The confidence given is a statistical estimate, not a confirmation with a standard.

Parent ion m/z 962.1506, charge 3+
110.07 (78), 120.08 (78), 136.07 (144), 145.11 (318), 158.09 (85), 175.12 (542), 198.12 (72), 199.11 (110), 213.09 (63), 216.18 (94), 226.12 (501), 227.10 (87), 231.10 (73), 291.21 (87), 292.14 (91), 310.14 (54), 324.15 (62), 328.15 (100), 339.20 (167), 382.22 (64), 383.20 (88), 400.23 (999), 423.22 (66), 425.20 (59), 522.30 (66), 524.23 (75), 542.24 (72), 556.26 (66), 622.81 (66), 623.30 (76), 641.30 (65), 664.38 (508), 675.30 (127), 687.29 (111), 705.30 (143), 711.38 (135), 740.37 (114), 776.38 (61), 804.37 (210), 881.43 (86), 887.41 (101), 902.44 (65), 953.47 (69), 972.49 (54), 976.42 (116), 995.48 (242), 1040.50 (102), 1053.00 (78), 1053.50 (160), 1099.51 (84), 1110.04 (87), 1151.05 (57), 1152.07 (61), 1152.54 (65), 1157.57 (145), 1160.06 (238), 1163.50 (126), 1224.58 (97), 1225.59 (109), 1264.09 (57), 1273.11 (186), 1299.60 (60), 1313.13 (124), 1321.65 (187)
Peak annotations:
| m/z | ion |
|---|---|
| 175.12 | y1 |
| 400.23 | y3 |
| 711.38 | y6 |
| 972.49 | y8 |
| 1157.57 | y10 |
| 292.14 | b1 |
| 542.24 | b3 |
| 705.30 | b4 |
| 804.37 | b5 |
| 1163.50 | b8 |
| 158.09 | y1-NH3 |
| 382.22 | y3-H2O |
| 383.20 | y3-NH3 |
| 524.23 | b3-H2O |
| 641.30 | b4-CH4SO |
| 687.29 | b4-H2O |
| 740.37 | b5-CH4SO |
| 887.41 | b6-H2O |
| 1099.51 | b8-CH4SO |
| 776.38 | a5 |
| 339.20 | LPQ internal |
| 120.08 | imm. F |
| 136.07 | imm. Y |
| 145.11 | whole tag |
Proposed sequence: [iTRAQ4plex]-M[Oxidation]YSYVTEELPQLINANFPVDPQR (prob. 0.90)
Elemental formula: C127[13C]3H198N31[15N]O40S
Theoretical neutral mass: 2883.4235 Da
Protein: S-formylglutathione hydrolase (Esd, Q9R0P3)
Location: 120-142
Taxon: Mus musculus
Measured neutral mass: 2883.430 Da
Order not shown by the fragments: Y2-S3, T6-E8, L9-I13, N14-A15, N16-F17, P18-D20, P21-Q22

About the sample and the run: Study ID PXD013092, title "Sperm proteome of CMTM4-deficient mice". The biological material was derived from Mus musculus. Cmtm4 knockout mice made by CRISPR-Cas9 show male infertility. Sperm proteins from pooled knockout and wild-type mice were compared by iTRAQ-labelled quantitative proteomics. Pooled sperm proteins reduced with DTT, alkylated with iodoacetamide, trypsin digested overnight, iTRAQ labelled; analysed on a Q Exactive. Sample details: material: sperm; itraq mix: Cmtm4 knockout and wild type. Protease used: trypsin. The instrument was Q Exactive.